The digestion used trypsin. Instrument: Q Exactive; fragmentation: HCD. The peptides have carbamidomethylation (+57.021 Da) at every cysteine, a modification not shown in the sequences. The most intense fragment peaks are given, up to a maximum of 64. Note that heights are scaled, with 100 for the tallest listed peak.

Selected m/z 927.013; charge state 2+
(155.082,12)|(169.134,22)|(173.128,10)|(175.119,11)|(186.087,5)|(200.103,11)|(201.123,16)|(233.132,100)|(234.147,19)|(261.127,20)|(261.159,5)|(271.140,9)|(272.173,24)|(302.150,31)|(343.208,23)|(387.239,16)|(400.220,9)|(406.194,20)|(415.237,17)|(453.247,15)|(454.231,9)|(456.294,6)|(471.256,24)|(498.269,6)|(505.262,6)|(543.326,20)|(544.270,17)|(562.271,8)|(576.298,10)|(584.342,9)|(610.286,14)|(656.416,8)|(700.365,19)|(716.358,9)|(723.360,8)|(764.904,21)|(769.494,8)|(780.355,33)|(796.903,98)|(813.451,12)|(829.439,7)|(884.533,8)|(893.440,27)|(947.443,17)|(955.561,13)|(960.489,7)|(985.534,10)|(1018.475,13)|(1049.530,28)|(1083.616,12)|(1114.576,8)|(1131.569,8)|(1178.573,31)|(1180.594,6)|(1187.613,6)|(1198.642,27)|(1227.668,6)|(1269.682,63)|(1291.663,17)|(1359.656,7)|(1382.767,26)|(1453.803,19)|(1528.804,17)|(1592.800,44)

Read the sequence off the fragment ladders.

The neutral mass is 1852.011 Da for the 2+ precursor at m/z 927.013.

y-ion series, C-terminus onward, starting at 19.018 (water plus a proton):
y1 175.119: +156.101 = R
y2 272.173: +97.054 = P
y3 343.208: +71.035 = A
y4 456.294: +113.086 = L/I
y5 543.326: +87.032 = S
y6 656.416: +113.090 = L/I
y7 769.494: +113.078 = L/I
y 955.561: +186.067 = possibly W, or A + D, or E + G
y 1083.616: +128.055 = Q
y 1198.642: +115.026 = D
y 1269.682: +71.040 = A
y 1382.767: +113.085 = L/I
y 1453.803: +71.036 = A
The last y ion falls 399.22 short of MH+, which corresponds to a gap, not read here

We read the b series from the N-terminus, starting from a proton (1.007):
b2 201.123: +200.116 = possibly L/I + S, or T + V
b4 400.220: +199.097 = possibly A + Q
b5 471.256: +71.036 = A
b6 584.342: +113.086 = L/I

The steps fix <gap 200.116><gap 199.097>ALADQ<gap 186.067>LLSLAPR, where a mass stands for residues that they leave open. L = Leu or Ile.

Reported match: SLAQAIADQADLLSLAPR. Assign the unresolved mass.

Gap 200.116 -> SL (200.116)
Gap 199.097 -> AQ (199.096)
Gap 186.067 -> AD (186.064)
The whole peptide comes to 1852.005 Da, against 1852.011 measured.

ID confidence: 99%
Peak assignments:
173.128 → a2
175.119 → y1
201.123 → b2
271.140 → int AQA
272.173 → y2
343.208 → y3
400.220 → b4
453.247 → b5-H2O
454.231 → b5-NH3
456.294 → y4
471.256 → b5
543.326 → y5
584.342 → b6
656.416 → y6
769.494 → y7
955.561 → y9
1083.616 → y10
1180.594 → b12-NH3
1198.642 → y11
1269.682 → y12
1382.767 → y13
1453.803 → y14
Likely interfering peptide: M(ox)IPGFIEGVIGM(ox)AVGDSK, charge 2, m/z 926.96; its peaks: y2 234.147, b2 261.127, y4 406.194, y5 505.262, b5 562.271, y6 576.298, y8 780.355, y9 893.440, b9 960.489, y11 1049.530, y12 1178.573, y13 1291.663, y16 1592.800